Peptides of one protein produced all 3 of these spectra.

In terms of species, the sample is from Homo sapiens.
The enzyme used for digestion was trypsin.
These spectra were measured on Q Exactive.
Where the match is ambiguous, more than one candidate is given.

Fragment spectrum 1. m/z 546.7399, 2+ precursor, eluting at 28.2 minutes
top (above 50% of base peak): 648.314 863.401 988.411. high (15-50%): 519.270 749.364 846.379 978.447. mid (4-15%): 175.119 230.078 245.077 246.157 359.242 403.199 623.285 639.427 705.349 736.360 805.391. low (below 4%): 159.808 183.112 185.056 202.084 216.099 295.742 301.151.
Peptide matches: {"NDNTEC(cam)LAR": "99%"}
Peak annotations:
y_1	175.119
a_2	202.084
internal NT	216.099
b_2	230.078
y_2	246.157
y_3	359.242
y_4	519.270
y_5	648.314
y_6	749.364
y_7-NH3	846.379
y_7	863.401

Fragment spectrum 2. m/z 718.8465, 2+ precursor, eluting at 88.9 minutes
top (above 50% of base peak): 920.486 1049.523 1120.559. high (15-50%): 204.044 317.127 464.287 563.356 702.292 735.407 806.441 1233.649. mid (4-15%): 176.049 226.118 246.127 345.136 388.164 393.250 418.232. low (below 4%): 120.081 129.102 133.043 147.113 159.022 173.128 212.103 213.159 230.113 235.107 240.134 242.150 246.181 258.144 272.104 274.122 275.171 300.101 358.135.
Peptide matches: {"(carb)-C(cam)LAENAGDVAFVK": "90%"}
Peak annotations:
immonium F	120.081
y_1-H2O	129.102
immonium C(cam)	133.043
y_1	147.113
a_1	176.049
b_1	204.044
y_2	246.181
b_2	317.127
internal NAGD	358.135
b_3	388.164
y_3	393.250
y_4	464.287
y_5	563.356
b_6	702.292
y_7	735.407
y_8	806.441
y_9	920.486
y_10	1049.523
y_11	1120.559
y_12	1233.649

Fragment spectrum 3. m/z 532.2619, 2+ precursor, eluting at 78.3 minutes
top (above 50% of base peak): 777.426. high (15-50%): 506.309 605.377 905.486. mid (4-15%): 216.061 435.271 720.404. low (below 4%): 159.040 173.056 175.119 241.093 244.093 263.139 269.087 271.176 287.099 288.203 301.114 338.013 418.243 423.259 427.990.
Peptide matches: {"(carb)-DGAGDVAFIR": "90%"}
Peak annotations:
b_1	159.040
internal GD	173.056
y_1	175.119
b_2	216.061
internal AGD	244.093
b_3-H2O	269.087
y_2-NH3	271.176
b_3	287.099
y_2	288.203
internal GAGD	301.114
y_3-NH3	418.243
y_3	435.271
y_4	506.309
y_5	605.377
y_6	720.404
y_7	777.426
y_9	905.486

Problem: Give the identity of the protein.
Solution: Lactotransferrin (LTF, P02788).

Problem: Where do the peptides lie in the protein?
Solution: DGAGDVAFIR (220-229), CLAENAGDVAFVK (553-565), NDNTECLAR (663-671).

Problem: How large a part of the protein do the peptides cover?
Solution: The peptides cover 32 of the 710 residues, i.e. 5%.